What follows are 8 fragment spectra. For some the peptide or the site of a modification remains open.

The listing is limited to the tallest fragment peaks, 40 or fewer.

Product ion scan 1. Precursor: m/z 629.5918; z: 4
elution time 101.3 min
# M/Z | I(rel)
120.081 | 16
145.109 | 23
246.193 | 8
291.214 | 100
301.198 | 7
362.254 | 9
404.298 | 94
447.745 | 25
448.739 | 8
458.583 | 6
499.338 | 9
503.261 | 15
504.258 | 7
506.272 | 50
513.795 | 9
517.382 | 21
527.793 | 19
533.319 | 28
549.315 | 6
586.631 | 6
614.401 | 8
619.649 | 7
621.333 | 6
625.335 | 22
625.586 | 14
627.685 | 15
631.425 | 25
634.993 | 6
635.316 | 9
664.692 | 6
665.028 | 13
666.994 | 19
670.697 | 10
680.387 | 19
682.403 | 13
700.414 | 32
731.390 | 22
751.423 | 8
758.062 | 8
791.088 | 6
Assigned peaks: 291.214: y1 +K(+144.10) | 404.298: y2 +I | 517.382: y3 +L | 631.425: y4 +N | 731.390: y11^2 | 627.685: y13^3 +FK(+144.10) | 670.697: y14^3 +E | 758.062: y16^3 +FD | 506.272: b3 +(+144.10)-VFD | 635.316: b4 +E | 527.793: b6^2 +FK(+144.10) | 614.401: y4-NH3 | 625.335: p-NH3^4 | 549.315: int. EFK(+144.10) | 120.081: imm. F | 145.109: tag ion | 625.586: p-NH3^4 M+1
Best candidate: (+144.10)-VFDEFK(+144.10)PLVEEPQNLIK(+144.10), carrying a calcium ion in place of two protons (+37.947 Da) at an undetermined site (fairly high, 90%)
Measured neutral mass: 2514.338 Da

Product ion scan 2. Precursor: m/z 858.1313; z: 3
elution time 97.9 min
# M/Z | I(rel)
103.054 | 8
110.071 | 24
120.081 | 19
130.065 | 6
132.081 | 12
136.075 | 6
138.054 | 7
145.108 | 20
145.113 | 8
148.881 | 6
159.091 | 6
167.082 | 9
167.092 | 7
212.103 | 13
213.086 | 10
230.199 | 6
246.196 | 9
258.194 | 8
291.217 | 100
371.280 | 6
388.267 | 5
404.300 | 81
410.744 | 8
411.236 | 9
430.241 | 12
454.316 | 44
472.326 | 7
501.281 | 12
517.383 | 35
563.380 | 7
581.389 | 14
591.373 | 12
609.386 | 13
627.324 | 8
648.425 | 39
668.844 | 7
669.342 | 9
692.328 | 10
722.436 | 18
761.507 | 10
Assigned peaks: 291.217: y1 +K(+144.10) | 404.300: y2 +I | 517.383: y3 +L | 648.425: y4 +M | 761.507: y5 +I | 258.194: b1 +(+144.10)-I | 371.280: b2 +I | 472.326: b3 +T | 609.386: b4 +H | 410.744: b6^2 +PN | 627.324: b10^2 | 454.316: b3-H2O | 591.373: b4-H2O | 668.844: b11-H2O^2 | 669.342: b11-NH3^2 | 230.199: a1 | 581.389: a4 | 212.103: int. PN | 110.071: imm. H | 120.081: imm. F | 145.108: tag ion
Best candidate: (+144.10)-IITHPNFN(+0.98)GNTLDNDIMLIK(+144.10) (low, 60%); alternatively (+144.10)-IITHPNFNGNTLDNDIMLIK(+144.10) isolated at M+1 (very low, 15%); alternatively (+144.10)-IITHPNFNGN(+0.98)TLDNDIMLIK(+144.10) (very low, 15%); alternatively (+144.10)-IITHPN(+0.98)FNGNTLDNDIMLIK(+144.10) (very low, 10%)
Measured neutral mass: 2571.372 Da

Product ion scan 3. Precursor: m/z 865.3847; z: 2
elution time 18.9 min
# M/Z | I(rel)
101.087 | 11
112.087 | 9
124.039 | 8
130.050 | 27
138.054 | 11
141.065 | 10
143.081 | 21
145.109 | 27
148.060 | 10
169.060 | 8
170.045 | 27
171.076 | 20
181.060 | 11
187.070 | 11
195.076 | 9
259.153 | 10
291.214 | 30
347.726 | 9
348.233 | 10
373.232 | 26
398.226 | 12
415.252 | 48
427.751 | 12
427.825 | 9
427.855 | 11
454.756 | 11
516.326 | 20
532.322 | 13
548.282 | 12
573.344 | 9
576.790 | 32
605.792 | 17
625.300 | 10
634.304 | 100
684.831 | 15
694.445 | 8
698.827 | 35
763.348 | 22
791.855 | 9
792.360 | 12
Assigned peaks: 148.060: y1 +E | 259.153: b1 +(+144.10)-N | 415.252: b2 +R | 454.756: b6^2 | 576.790: b8^2 +ED | 634.304: b9^2 +D | 698.827: b10^2 +E | 763.348: b11^2 +E | 791.855: b12^2 +G | 130.050: y1-H2O | 187.070: y2-H2O | 398.226: b2-NH3 | 625.300: b9-H2O^2 | 112.087: imm. R-NH3 | 145.109: tag ion | 792.360: b12^2 M+1
Best candidate: (+144.10)-NRPPLE(+57.02)EDDEEGE (low, 60%); alternatively anything else (low, 40%)
Measured neutral mass: 1728.755 Da

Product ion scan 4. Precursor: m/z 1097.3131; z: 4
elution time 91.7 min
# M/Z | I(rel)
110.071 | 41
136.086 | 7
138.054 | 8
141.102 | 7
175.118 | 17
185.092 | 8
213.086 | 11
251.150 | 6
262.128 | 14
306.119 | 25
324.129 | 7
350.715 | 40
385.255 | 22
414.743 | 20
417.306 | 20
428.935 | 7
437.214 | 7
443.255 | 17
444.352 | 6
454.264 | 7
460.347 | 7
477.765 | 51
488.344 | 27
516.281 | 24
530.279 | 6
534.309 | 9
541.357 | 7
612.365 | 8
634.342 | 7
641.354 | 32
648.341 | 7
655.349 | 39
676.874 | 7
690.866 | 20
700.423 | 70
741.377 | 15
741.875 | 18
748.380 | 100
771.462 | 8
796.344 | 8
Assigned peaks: 175.118: y1 +R | 385.255: y3 +PI | 541.357: y4 +R | 612.365: y10^2 | 417.306: b1 +(+144.10)-K(+144.10) | 488.344: b2 +A | 700.423: b4 +PD | 350.715: b4^2 | 771.462: b5 +A | 414.743: b6^2 +G | 443.255: b7^2 +G | 530.279: b8^2 +C(+71.04) | 655.349: b10^2 +LH | 690.866: b11^2 +A | 748.380: b12^2 +D | 460.347: a2 | 185.092: int. PD-CO | 213.086: int. PD | 251.150: int. LH | 324.129: int. HAD | 437.214: int. LHAD | 110.071: imm. H
Best candidate: (+144.10)-K(+144.10)APDAGGC(+71.04)LHADPDLGVLC(+57.02)PTGC(+57.02)QLQEALLQQERPIR (low, 40%); alternatively anything else (low, 60%)
Measured neutral mass: 4385.223 Da

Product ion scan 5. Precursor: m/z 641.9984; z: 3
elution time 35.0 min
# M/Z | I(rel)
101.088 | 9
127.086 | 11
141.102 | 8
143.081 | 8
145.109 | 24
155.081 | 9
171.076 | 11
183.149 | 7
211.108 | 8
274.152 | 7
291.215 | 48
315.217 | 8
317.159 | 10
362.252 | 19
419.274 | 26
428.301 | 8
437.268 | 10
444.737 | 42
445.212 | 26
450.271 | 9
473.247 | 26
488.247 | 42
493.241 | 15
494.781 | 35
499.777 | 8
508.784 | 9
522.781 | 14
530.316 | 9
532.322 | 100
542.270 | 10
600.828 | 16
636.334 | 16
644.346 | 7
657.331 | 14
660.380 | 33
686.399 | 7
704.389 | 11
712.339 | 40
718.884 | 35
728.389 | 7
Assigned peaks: 291.215: y1 +K(+144.10) | 419.274: y2 +Q | 644.346: y4 +D(-18.01)Q | 718.884: y9^2 | 274.152: b1 +(+144.10)-E | 488.247: b3 +VD | 437.268: b5^2 +LK(+144.10) | 494.781: b6^2 +D | 636.334: p-NH3^3 | 145.109: tag ion
Best candidate: (+144.10)-EVDLK(+144.10)DYED(-18.01)QQK(+144.10) (medium, 80%); alternatively (+144.10)-EVDLK(+144.10)DYE(-18.01)DQQK(+144.10) (very low, 5%); alternatively anything else (very low, 15%)
The doubt is over which residue is modified.
Measured neutral mass: 1922.973 Da

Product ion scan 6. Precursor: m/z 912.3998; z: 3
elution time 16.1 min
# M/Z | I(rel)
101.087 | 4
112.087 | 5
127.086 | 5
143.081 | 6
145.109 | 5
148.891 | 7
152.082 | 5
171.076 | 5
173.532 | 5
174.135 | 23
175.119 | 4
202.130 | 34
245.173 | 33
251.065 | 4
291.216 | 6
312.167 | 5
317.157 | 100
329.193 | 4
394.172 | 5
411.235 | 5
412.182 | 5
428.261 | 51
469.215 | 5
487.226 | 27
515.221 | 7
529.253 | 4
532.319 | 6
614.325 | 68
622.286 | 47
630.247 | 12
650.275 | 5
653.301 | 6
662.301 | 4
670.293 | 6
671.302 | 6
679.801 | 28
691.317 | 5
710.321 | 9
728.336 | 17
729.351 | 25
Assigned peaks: 175.119: y1 +R | 329.193: y3 +GP | 428.261: y4 +V | 614.325: y6 +GE | 729.351: y7 +D | 529.253: y10^2 +RGD | 622.286: y12^2 +GE | 679.801: y13^2 +D | 202.130: b1 +(+144.10)-G | 317.157: b2 +D | 487.226: b4 +P(+15.99)G | 728.336: b7 +PSG | 312.167: y3-NH3 | 411.235: y4-NH3 | 469.215: b4-H2O | 653.301: b6-H2O | 710.321: b7-H2O | 174.135: a1 | 143.081: int. P(+15.99)G-CO | 171.076: int. P(+15.99)G | 412.182: int. P(+15.99)GPSG | 112.087: imm. R-NH3 | 145.109: tag ion
Best candidate: (+144.10)-GDP(+15.99)GPSGPP(+15.99)GPP(+15.99)GDDGERGDDGEVGPR (low, 60%); alternatively anything else (low, 40%)
Measured neutral mass: 2734.178 Da

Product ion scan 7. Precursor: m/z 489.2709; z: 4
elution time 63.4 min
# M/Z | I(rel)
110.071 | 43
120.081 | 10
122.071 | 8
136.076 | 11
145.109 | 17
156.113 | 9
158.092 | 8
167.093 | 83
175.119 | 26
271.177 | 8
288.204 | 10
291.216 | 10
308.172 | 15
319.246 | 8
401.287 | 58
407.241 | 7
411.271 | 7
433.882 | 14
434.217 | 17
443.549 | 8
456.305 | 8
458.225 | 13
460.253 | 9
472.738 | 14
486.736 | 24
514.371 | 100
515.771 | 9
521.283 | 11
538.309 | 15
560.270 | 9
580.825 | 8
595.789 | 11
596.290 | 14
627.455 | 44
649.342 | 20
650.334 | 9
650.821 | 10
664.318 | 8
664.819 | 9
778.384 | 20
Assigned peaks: 175.119: y1 +R | 288.204: y2 +L | 401.287: y3 +I | 514.371: y4 +L | 627.455: y5 +L | 308.172: b1 +(+144.10)-Y | 407.241: b2 +V | 521.283: b4 +GG | 649.342: b5 +Q | 778.384: b6 +E | 486.736: b7^2 +H(+57.02) | 560.270: b8^2 +F | 595.789: b9^2 +A | 664.318: b10^2 +H | 158.092: y1-NH3 | 271.177: y2-NH3 | 110.071: imm. H | 120.081: imm. F | 136.076: imm. Y | 145.109: tag ion | 596.290: b9^2 M+1 | 664.819: b10^2 M+1
Best candidate: (+144.10)-YVGGQEH(+57.02)FAHLLILR (low, 40%); alternatively (+144.10)-YVGGQEHFAH(+57.02)LLILR (very low, 30%); alternatively anything else (very low, 30%)
The doubt is over which residue is modified.
Measured neutral mass: 1953.054 Da

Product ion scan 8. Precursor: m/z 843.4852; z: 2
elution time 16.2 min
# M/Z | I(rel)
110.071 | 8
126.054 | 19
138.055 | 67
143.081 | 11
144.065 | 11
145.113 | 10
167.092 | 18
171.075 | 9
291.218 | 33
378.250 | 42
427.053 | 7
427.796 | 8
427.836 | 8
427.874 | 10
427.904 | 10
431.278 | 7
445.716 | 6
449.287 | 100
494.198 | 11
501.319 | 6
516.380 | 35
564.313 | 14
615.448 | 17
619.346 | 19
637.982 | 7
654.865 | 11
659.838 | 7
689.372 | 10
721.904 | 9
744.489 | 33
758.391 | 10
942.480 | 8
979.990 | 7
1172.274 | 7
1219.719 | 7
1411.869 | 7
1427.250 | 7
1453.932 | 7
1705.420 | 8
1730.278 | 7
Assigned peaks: 291.218: y1 +K(+144.10) | 378.250: y2 +S | 449.287: y3 +A | 564.313: y4 +D | 758.391: y5 +H(+57.02) | 942.480: y7 +PS | 721.904: y10^2 +K(+144.10)VE | 516.380: b2 +(+144.10)-VK(+144.10) | 615.448: b3 +V | 744.489: b4 +E | 619.346: b8^2 | 654.865: b9^2 +A | 431.278: y3-H2O | 689.372: b10-H2O^2 | 501.319: int. K(+144.10)VE | 110.071: imm. H
Best candidate: (+144.10)-VK(+144.10)VEPSH(+57.02)DASK(+144.10) (medium, 75%); alternatively anything else (very low, 25%)
Measured neutral mass: 1684.956 Da

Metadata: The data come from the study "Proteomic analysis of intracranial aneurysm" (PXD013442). In terms of species, the sample is from Homo sapiens. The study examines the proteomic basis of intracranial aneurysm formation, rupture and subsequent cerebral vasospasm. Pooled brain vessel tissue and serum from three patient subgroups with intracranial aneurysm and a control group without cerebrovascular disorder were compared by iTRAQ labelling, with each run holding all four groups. Pooled tissue disrupted in liquid nitrogen, lysed in 0.5% SDS/100 mM TEAB, BCA assay; serum pooled and depleted with MARS-14 column; iTRAQ labelling; LC-MS/MS on LTQ Orbitrap. Digestion of the proteins employed trypsin. Spectra were recorded on LTQ Orbitrap using HCD fragmentation.